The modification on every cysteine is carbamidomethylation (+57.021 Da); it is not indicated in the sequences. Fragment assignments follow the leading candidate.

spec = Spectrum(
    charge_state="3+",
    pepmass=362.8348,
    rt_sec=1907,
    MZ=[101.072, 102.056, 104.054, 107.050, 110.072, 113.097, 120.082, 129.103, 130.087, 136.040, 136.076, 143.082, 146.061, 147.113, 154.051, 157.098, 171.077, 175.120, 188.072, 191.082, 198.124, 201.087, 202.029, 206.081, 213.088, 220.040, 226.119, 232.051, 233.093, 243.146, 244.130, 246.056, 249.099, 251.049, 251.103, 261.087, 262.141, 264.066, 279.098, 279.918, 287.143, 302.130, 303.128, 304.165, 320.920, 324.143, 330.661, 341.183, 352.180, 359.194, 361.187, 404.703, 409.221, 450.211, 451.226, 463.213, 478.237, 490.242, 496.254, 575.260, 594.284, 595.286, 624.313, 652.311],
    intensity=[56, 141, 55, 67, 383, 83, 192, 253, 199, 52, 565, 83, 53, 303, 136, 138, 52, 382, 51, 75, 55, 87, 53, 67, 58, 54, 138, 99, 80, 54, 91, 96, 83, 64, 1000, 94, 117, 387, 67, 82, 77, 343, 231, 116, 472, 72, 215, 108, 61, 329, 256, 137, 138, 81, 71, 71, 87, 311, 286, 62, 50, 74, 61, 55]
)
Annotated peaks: [(101.072, "imm Q"), (110.072, "imm H"), (129.103, "y(1)-H2O"), (130.087, "y(1)-NH3"), (136.076, "imm Y"), (147.113, "y(1)"), (244.130, "y(2)-H2O"), (251.103, "a(2)"), (261.087, "b(2)-H2O"), (262.141, "y(2)"), (279.098, "b(2)"), (341.183, "y(3)-H2O"), (359.194, "y(3)"), (361.187, "y(6)++"), (404.703, "y(7)++"), (450.211, "internal SPQH"), (496.254, "y(4)"), (575.260, "internal PQHPN[Deamidated]"), (624.313, "y(5)")]
Candidates, best first:
- DYSPQHPN[Deamidated]K - 99%
Modified residues: deamidation on N8; Elemental formula: C47H67N13O17; Bonds covered: 7 of 8; Protein match: Olfactomedin-4 (OLFM4, Q6UX06); Protein positions: 277-285; Measured neutral mass: 1085.483 Da; Residues whose order the peaks leave open: D1-Y2

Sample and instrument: The sample analysed here came from Homo sapiens. Recorded for this sample: material: colorectal tissue, microdissected cells (FFPE); clinical group: cancer. Enzymatic digestion was performed using trypsin. Fragment ions were generated by HCD.